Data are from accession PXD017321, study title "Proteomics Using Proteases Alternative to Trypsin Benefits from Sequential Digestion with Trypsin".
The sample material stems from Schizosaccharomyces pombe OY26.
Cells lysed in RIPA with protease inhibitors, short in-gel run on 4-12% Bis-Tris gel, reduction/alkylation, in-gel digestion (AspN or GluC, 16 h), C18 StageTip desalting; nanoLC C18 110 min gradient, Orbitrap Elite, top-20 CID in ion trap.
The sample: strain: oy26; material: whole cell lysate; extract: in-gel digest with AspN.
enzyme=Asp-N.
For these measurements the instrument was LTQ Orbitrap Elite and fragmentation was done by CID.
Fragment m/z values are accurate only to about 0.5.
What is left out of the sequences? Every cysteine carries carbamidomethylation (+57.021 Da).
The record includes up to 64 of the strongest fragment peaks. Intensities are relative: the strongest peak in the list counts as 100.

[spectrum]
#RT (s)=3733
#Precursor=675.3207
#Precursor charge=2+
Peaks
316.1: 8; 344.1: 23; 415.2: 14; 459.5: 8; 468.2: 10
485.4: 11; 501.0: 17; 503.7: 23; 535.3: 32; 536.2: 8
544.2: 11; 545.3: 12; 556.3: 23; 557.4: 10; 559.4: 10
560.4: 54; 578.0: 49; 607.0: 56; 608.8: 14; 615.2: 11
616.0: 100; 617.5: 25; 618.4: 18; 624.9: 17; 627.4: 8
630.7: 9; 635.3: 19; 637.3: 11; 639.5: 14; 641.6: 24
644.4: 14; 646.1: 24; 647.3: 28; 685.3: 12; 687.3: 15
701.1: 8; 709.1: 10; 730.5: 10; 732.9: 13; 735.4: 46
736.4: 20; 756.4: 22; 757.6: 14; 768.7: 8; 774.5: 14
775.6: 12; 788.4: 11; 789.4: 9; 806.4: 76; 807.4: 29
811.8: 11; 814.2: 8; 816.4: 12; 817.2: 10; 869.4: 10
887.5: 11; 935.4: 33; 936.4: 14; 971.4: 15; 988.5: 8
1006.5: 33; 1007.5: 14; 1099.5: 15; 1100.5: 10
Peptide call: DDIAEAAERKMT
P(correct): 99%
Modified residues: none
Protein: Probable asparagine--tRNA ligase, cytoplasmic (nrs1, O94567)
Position in protein: 437-448
Measured neutral mass: 1348.627 Da
Fragment matches:
- y4, 535.3
- y6 +AE, 735.4
- y7 +A, 806.4
- y8 +E, 935.4
- y8++, 468.2
- y9 +A, 1006.5
- y9++, 503.7
- y10++ +I, 560.4
- b3 +DDI, 344.1
- b4 +A, 415.2
- b5 +E, 544.2
- b6 +A, 615.2
- b9 +AER, 971.4
- b10 +K, 1099.5
- b11++ +M, 616.0
- y5-NH3, 647.3
- y7-H2O, 788.4
- y9-H2O, 988.5
- a3, 316.1
- y4 isotope, 536.2
- y6 isotope, 736.4
- y7 isotope, 807.4
- y8 isotope, 936.4
- y9 isotope, 1007.5
- b10 isotope, 1100.5